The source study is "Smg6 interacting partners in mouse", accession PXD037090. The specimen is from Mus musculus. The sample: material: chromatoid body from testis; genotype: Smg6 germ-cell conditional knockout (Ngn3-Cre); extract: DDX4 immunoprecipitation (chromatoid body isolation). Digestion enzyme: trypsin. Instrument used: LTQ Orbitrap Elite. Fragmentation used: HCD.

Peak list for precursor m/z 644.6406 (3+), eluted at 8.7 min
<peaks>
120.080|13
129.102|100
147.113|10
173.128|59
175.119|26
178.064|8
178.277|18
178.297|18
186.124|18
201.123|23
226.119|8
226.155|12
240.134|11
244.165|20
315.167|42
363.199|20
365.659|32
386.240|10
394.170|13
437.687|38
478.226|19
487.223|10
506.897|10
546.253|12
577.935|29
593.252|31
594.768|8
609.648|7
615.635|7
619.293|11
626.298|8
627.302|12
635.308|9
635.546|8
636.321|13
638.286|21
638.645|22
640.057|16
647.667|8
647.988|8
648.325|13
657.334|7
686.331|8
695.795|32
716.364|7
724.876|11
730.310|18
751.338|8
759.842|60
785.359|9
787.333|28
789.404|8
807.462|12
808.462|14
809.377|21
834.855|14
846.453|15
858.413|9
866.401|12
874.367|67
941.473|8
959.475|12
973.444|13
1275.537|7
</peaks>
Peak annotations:
- y1 +R, 175.119
- y3 +TS, 363.199
- y4 +D, 478.226
- y5 +D, 593.252
- y6 +H, 730.310
- y6^2, 365.659
- y7 +G, 787.333
- y7^2, 394.170
- y8 +S, 874.367
- y8^2, 437.687
- y9 +V, 973.444
- y9^2, 487.223
- y12^2 +GGT, 594.768
- y13^2 +S, 638.286
- y14^2 +D, 695.795
- y15^2 +K, 759.842
- y16^2 +V, 809.377
- y17^2 +N, 866.401
- y17^3, 577.935
- b2 +SL, 201.123
- b3 +N, 315.167
- b10, 959.475
- b16^2, 785.359
- y15-NH3^2, 751.338
- b10-H2O, 941.473
- a2, 173.128
What it could be:
1. SLNVKDSGGTVSGHDDTSR: high, 99%
PTMs: none
Calculated monoisotopic mass: 1930.8981 Da
Precursor mass error: +1.0 ppm
Cleavages seen: 14 of 18
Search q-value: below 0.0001
Measured neutral mass: 1930.900 Da